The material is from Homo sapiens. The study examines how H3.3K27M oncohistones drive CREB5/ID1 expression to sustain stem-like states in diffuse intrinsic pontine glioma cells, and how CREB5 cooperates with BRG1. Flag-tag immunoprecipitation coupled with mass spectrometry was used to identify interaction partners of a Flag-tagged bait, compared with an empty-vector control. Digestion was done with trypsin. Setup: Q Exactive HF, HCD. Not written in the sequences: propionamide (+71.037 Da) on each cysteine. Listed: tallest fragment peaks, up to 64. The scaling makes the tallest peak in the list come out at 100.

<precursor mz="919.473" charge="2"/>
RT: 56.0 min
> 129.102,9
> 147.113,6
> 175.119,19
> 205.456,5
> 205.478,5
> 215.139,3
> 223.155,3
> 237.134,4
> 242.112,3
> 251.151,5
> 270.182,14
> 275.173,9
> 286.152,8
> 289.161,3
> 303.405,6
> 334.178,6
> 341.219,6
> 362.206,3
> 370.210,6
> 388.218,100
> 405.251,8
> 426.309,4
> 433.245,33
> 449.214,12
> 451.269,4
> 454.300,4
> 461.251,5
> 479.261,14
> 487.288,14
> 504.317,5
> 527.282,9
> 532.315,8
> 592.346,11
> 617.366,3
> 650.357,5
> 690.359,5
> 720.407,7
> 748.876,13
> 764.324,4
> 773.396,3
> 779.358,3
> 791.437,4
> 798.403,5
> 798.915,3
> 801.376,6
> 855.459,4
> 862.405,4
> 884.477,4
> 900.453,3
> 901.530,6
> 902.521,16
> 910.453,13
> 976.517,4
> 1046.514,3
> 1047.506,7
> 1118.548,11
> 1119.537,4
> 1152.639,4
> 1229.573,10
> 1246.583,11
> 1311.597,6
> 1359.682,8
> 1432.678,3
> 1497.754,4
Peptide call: EIVHIQAGQCGN[+0.9840]QIGAK
Confidence: tentative
Alternatives: EIVHLQAGQCGN[+0.9840]QIGAK (tentative); EIVHIQAGQCGNQ[+0.9840]IGAK (speculative)
Annotation, assuming the first: 129.102 = y1-H2O, 147.113 = y1, 215.139 = a2, 275.173 = y3, 370.210 = int IQAG, 451.269 = a4, 461.251 = b4-H2O, 479.261 = b4, 592.346 = b5, 720.407 = b6, 748.876 = y14²⁺, 791.437 = b7, 798.403 = y15²⁺, 862.405 = y8, 910.453 = precursor-H2O²⁺, 976.517 = b9, 1047.506 = y10, 1118.548 = y11, 1229.573 = y12-NH3, 1246.583 = y12, 1359.682 = y13, 1432.678 = b13-H2O